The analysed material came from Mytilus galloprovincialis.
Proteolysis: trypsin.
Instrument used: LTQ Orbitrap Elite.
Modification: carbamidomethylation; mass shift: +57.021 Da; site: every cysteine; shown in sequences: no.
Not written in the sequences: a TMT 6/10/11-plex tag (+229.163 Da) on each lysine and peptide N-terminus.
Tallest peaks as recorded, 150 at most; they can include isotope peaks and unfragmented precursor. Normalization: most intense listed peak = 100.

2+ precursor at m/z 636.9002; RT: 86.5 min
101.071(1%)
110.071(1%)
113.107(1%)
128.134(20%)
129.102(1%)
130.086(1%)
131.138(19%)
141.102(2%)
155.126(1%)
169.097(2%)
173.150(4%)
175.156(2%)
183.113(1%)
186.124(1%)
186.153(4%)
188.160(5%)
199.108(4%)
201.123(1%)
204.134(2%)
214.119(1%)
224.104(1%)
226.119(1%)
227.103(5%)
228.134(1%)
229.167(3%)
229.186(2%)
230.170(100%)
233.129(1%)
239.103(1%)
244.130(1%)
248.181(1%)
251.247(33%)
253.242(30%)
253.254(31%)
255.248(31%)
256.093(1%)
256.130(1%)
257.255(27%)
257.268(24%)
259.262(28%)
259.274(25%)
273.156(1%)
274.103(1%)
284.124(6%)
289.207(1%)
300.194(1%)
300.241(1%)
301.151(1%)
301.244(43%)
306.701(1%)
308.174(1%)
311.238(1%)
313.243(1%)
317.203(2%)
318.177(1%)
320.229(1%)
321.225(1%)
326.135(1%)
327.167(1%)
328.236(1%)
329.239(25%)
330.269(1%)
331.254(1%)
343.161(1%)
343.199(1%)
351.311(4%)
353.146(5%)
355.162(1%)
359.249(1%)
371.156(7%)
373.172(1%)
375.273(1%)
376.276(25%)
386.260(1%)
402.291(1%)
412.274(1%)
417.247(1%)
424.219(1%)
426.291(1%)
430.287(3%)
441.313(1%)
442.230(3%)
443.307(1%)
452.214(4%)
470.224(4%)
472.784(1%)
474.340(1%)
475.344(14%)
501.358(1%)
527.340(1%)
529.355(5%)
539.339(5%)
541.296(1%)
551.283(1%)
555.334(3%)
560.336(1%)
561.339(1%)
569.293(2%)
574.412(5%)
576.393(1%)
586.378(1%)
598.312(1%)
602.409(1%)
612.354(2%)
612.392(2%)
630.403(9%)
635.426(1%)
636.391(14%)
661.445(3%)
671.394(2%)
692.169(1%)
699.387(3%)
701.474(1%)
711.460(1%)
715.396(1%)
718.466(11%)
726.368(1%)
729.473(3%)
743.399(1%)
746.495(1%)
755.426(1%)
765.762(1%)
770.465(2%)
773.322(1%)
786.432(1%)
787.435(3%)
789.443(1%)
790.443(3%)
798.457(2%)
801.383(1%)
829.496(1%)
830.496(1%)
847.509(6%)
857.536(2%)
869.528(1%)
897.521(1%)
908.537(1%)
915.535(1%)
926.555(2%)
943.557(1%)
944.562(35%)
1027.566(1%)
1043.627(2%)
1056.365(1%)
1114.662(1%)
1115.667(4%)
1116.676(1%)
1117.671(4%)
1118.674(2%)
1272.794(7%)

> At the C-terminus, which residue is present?
Residue: lysine (K).

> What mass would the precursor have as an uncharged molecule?
It comes to 1271.786 Da, via (m/z − 1.00728) × 2.

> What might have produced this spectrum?
VPEGSVVK (99%)

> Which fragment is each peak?
ion	m/z
reporter	128.134
reporter	131.138
internal GSV-H2O	226.119
cleaved tag	230.170
internal GSV	244.130
internal EGS-H2O	256.093
internal EGS	274.103
internal PEG	284.124
a1+	301.244
b1+	329.239
internal GSVV	343.199
y1-NH3+	359.249
internal PEGS	371.156
internal EGSV	373.172
y1+	376.276
b2+	426.291
internal PEGSV	470.224
y7++	472.784
y2+	475.344
a3+	527.340
b3+	555.334
internal PEGSVV	569.293
y3+	574.412
b4+	612.354
y4+	661.445
a5+	671.394
b5+	699.387
y5+	718.466
a6+	770.465
b6+	798.457
y6-H2O+	829.496
y6-H2O+ isotope	830.496
y6+	847.509
a7+	869.528
b7+	897.521
y7-H2O+	926.555
y7+	944.562
precursor+	1272.794

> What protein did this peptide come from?
Dermatopontin (MGAL_10B003483, A0A8B6EBN9), residues 140 to 147.

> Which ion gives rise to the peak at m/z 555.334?
The signal at m/z 555.334 corresponds to b3+, namely the first 3 residues (VPE), charge 1+.

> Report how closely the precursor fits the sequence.
The deviation from the calculated m/z of 636.9000 is +0.3 ppm.

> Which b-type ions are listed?
b1, b2, b3, b4, b5, b6 and b7.